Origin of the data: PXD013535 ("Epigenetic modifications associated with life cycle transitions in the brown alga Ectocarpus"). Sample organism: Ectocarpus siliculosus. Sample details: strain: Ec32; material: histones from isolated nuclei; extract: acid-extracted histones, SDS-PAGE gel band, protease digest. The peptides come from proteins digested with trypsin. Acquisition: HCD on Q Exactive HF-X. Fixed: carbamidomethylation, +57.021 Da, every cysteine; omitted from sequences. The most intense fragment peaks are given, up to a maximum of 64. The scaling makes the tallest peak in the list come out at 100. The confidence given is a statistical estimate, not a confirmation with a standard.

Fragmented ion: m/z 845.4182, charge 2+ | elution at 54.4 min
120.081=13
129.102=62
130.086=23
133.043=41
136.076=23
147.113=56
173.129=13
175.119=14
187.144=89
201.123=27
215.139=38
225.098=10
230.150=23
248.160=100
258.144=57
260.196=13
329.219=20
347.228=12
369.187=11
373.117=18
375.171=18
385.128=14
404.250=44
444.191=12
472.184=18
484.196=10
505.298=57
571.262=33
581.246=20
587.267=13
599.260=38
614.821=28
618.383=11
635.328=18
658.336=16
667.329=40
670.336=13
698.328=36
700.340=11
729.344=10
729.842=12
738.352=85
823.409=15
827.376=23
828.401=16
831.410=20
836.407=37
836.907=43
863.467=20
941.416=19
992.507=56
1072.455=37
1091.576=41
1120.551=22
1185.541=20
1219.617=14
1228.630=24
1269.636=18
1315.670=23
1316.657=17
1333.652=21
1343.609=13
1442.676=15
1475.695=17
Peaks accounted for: 248.160 [y(2)], 187.144 [a(2)], 738.352 [y(13) 2+], 129.102 [y(1)-H2O], 258.144 [TGV internal], 505.298 [y(5)], 147.113 [y(1)], 992.507 [y(9)], 404.250 [y(4)], 836.907 [prec-NH3 2+], 1091.576 [y(10)], 133.043 [imm(C(cam))], 599.260 [b(5)], 215.139 [b(2)], 1072.455 [b(9)], 836.407 [prec-H2O 2+], 698.328 [b(6)], 571.262 [a(5)], 614.821 [y(11) 2+], 201.123 [VT internal], 1228.630 [y(11)], 827.376 [b(7)], 1315.670 [y(12)], 230.150 [y(2)-H2O], 130.086 [y(1)-NH3], 863.467 [y(8)], 1185.541 [b(10)], 581.246 [b(5)-H2O], 329.219 [y(3)-H2O], 941.416 [b(8)], 375.171 [b(3)], 1475.695 [y(13)], 658.336 [y(12) 2+], 1442.676 [b(13)], 385.128 [CSH internal], 670.336 [a(6)], 1343.609 [b(12)], 173.129 [VT-CO internal], 444.191 [b(4)-H2O], 729.842 [y(13)-NH3 2+], 347.228 [y(3)], 618.383 [y(6)], 729.344 [y(13)-H2O 2+], 484.196 [CSHV internal], 225.098 [SH internal]
Suggested sequence: TICSHVENMITGVTK
Estimated confidence: very high, 99%
Mods: only the fixed ones; Calculated mass: 1688.8226 Da; Bonds covered: 13 of 14; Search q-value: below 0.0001; Precursor neutral mass: 1688.822 Da